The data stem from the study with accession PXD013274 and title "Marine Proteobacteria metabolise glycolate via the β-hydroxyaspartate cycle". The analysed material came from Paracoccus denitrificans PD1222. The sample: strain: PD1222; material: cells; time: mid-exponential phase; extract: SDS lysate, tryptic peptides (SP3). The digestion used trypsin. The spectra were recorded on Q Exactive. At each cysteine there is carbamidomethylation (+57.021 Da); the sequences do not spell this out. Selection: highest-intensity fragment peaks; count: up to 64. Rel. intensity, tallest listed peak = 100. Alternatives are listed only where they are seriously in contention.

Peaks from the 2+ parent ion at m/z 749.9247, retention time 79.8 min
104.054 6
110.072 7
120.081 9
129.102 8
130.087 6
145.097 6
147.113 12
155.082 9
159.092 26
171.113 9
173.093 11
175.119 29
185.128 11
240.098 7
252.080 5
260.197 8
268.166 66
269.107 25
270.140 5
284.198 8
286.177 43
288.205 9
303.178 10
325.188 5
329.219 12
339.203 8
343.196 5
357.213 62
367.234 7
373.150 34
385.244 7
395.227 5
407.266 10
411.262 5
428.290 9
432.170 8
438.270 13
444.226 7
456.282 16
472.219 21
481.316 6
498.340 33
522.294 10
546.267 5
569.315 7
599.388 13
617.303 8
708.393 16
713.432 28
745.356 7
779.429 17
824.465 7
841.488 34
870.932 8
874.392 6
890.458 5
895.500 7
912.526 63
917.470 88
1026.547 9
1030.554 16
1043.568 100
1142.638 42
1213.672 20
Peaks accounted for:
y1	175.119
y2	288.205
y4	498.340
y5	599.388
y6	713.432
y7	841.488
y8	912.526
y9	1043.568
y10	1142.638
y11	1213.672
b2	173.093
b3	286.177
b4	357.213
b5	456.282
y4-NH3	481.316
y7-NH3	824.465
y8-NH3	895.500
y9-NH3	1026.547
b2-H2O	155.082
b3-H2O	268.166
b4-H2O	339.203
b5-H2O	438.270
b6-H2O	569.315
a2	145.097
a4	329.219
a5	428.290
internal AV	171.113
internal LA	185.128
internal LAV	284.198
internal TLAV	385.244
Imm-M	104.054
Top candidate: ATLAVMAQNTPILR
Posterior probability: 99%
Matched intensity: 63%; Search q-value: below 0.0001; Protein match: RNA polymerase sigma factor (Pden_2820, A1B5W0); Precursor neutral mass: 1497.835 Da; Order not shown by the fragments: A1-T2, P11-I12